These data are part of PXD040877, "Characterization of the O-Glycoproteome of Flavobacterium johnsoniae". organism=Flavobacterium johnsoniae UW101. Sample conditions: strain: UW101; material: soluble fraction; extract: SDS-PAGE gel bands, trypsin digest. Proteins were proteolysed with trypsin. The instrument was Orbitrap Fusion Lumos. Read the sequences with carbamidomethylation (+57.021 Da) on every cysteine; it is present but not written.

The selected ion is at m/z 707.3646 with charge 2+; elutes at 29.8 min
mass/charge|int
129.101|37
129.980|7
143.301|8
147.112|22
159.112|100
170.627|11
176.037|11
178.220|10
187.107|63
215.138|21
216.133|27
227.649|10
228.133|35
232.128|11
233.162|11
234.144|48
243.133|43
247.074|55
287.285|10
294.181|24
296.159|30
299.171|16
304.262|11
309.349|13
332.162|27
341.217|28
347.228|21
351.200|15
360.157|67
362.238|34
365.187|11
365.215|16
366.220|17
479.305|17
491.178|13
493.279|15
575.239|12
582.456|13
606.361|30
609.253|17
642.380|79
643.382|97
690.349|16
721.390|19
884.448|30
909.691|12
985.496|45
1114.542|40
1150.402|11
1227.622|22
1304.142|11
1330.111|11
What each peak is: y1 +K (147.112), y3 +SK (362.238), y4 +M (493.279), y5 +L (606.361), y6 +D (721.390), y7 +Y (884.448), y8 +T (985.496), y9 +E (1114.542), y10 +I (1227.622), b2 +SV (187.107), y1-H2O (129.101), a2 (159.112), internal-LMS (332.162), internal-DLM (360.157)
Assignment: SVIETYDLMSKK [0.95]
Modifications: none
Formula: C62H104N14O21S
Calculated mass: 1412.7221 Da
Share of listed intensity explained: 40%
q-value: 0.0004
Protein: Ribonucleoside-diphosphate reductase (Fjoh_0521, A5FMM0)
Residues: 184-195
Organism: Flavobacterium johnsoniae
Precursor neutral mass: 1412.715 Da
Order not fixed by the main ion series: S1-V2, S10-K11